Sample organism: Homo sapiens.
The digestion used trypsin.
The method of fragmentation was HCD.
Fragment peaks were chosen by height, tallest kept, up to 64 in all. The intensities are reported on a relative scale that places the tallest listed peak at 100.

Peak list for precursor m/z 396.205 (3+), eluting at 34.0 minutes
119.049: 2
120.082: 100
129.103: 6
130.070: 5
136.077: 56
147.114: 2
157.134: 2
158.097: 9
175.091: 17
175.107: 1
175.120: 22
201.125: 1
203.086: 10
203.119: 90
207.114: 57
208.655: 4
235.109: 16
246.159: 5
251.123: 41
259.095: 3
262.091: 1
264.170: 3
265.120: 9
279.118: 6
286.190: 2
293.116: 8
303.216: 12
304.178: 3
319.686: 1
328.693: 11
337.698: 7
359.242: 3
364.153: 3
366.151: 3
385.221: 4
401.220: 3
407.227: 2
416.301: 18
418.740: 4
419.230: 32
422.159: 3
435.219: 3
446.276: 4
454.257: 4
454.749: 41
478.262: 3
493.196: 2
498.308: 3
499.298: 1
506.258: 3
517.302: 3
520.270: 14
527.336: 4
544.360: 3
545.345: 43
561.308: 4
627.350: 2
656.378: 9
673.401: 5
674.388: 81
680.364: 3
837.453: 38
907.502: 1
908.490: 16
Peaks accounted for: y1 +R 175.120, y2 +K 303.216, y3 +I 416.301, y3(2+) 208.655, y4 +Q(deam) 545.345, y5 +E 674.388, y5(2+) 337.698, y6 +Y 837.453, y6(2+) 419.230, y7 +A 908.490, y7(2+) 454.749, y8(2+) +M 520.270, b2 +FM 279.118, y2-NH3 286.190, y4-H2O 527.336, y5-H2O 656.378, y5-H2O(2+) 328.693, a2 251.123, internal-MA-CO 175.091, internal-MA 203.086, internal-AY-CO 207.114, internal-AY 235.109, internal-EQ(deam) 259.095, internal-YE-CO 265.120, internal-YE 293.116, internal-AYE 364.153, internal-MAY 366.151, internal-YEQ(deam) 422.159, internal-AYEQ(deam) 493.196, F immonium 120.082, Y immonium 136.077
Best hit: FMAYEQ(deam)IKR
Chance of being right: 99%
Not ruled out: none close
Formula: C54H83N13O15S
Theoretical neutral mass: 1185.5852 Da
Cleavages seen: 8 of 8
Precursor neutral mass: 1185.593 Da